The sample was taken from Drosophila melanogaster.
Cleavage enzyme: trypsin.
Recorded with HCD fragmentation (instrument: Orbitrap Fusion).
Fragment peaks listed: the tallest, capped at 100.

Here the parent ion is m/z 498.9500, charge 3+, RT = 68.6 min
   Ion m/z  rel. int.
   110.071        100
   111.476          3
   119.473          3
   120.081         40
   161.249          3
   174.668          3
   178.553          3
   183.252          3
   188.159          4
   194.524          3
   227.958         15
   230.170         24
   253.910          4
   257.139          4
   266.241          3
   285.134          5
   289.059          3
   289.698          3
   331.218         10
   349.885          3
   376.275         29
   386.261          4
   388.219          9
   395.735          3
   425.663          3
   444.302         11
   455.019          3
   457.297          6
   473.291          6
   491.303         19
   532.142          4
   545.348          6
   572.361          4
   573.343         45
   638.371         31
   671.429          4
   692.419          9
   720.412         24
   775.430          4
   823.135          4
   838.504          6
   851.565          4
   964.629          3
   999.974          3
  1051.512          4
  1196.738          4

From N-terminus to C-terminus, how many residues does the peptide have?
Its length is 8 residues.

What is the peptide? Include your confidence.
[+229.1629]-TLEFHFDK[+229.1629]
Conf.: very high, 99%

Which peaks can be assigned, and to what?
376.275 [y1], 491.303 [y2], 638.371 [y3], 775.430 [y4], 388.219 [y4++], 331.218 [b1], 444.302 [b2], 573.343 [b3], 720.412 [b4], 473.291 [y2-H2O], 545.348 [a3], 692.419 [a4], 257.139 [internal-FH-CO], 285.134 [internal-FH], 110.071 [imm H], 120.081 [imm F], 230.170 [whole tag]

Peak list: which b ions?
b1, b2, b3 and b4.